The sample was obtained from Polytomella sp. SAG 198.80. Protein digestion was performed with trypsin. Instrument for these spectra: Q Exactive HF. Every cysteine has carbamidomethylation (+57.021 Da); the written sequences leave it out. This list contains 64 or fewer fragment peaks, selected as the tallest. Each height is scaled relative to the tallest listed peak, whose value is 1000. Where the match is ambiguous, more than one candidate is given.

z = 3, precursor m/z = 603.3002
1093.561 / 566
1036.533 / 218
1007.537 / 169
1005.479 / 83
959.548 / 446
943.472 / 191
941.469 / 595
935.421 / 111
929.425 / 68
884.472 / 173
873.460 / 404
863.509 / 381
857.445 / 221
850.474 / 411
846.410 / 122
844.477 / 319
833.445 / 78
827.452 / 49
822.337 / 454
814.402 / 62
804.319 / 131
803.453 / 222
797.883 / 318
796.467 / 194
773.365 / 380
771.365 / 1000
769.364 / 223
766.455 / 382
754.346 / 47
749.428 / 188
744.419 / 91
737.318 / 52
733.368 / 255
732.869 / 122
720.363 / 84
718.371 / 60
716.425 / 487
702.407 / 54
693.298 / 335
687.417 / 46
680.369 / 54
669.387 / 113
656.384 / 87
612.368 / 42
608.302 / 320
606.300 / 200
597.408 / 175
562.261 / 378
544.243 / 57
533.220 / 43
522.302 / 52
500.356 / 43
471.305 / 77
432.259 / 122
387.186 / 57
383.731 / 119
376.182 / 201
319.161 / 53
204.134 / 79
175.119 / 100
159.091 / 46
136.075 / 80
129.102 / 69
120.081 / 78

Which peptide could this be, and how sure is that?
KVLTSTNELEMWGDGK (99%)

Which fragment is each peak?
y2 (204.134) | y3 (319.161) | y4 (376.182) | y5 (562.261) | y6 (693.298) | y7 (822.337) | y8 (935.421) | b7 (744.419) | b8 (873.460) | y1-18 (129.102) | y5-18 (544.243) | y7-18 (804.319) | b6-18 (612.368) | a7 (716.425) | Imm-W (159.091)